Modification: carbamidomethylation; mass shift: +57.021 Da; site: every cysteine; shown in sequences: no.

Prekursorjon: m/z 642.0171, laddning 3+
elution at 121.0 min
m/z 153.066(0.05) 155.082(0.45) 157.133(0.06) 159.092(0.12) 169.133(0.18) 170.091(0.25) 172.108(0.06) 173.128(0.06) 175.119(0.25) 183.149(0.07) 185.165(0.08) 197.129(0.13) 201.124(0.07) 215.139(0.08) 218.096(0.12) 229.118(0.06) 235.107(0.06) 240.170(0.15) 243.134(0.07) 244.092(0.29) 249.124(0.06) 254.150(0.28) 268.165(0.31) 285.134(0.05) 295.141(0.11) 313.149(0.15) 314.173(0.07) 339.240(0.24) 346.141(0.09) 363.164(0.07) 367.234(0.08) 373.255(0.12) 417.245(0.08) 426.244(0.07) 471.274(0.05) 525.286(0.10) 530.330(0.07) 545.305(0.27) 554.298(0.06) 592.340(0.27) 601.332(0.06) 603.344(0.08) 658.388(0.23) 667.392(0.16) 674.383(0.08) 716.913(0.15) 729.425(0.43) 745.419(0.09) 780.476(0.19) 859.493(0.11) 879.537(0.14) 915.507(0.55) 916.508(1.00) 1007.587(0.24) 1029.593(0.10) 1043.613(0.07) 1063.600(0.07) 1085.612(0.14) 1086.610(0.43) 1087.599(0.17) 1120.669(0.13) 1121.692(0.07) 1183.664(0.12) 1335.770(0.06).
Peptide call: AGDFTPSQIQVLHLLER
Conf.: 99%
Mass error: +4.2 ppm | Explained intensity: 17% | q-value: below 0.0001 | Taxon: Cupriavidus metallidurans
Fragment matches: 175.12 y1, 244.09 b3, 417.25 y3, 530.33 y4, 667.39 y5, 716.91 y12^2, 780.48 y6, 879.54 y7, 1007.59 y8, 1120.67 y9, 1335.77 y11
Apparently also in the isolation window: VPGIWAIGDVVR [z=2] - 197.13 b2, 254.15 b3, 367.23 b4, 373.26 y3, 545.31 y5, 658.39 y6, 729.43 y7, 915.51 y8, 1085.61 y10

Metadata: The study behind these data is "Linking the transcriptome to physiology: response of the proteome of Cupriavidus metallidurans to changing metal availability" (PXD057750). Taxonomy: Cupriavidus metallidurans CH34. The sample: medium: Tris-buffered mineral salt medium with sodium gluconate. Digestion: trypsin. Mass spectrometer Orbitrap Exploris 480, fragmentation HCD.